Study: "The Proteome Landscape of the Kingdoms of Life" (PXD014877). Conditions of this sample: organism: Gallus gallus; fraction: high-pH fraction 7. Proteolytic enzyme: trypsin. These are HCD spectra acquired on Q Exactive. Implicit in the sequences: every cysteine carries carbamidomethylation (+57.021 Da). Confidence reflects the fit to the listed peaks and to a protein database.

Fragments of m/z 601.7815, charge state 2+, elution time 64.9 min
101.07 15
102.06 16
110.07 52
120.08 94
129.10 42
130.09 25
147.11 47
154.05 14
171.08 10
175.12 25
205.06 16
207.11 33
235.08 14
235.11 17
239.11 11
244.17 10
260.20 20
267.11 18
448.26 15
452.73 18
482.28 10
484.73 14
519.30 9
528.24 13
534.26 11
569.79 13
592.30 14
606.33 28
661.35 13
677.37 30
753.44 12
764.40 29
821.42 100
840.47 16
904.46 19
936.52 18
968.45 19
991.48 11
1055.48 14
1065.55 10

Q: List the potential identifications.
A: FSM(+15.99)GSASAGMIK
Est. probability: 99%

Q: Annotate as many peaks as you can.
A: {"F immonium": 120.08, "y1-H2O": 129.10, "y1-NH3": 130.09, "y1": 147.11, "int(M(+15.99)G)": 205.06, "a2": 207.11, "int(SM(+15.99))": 235.08, "b2": 235.11, "y2": 260.20, "y4": 448.26, "y10-CH4SO^2+": 452.73, "y10^2+": 484.73, "y5": 519.30, "y11^2+": 528.24, "y6": 606.33, "y7": 677.37, "y8": 764.40, "y9": 821.42, "y10-CH4SO": 904.46, "y10": 968.45, "y11-CH4SO": 991.48, "y11": 1055.48}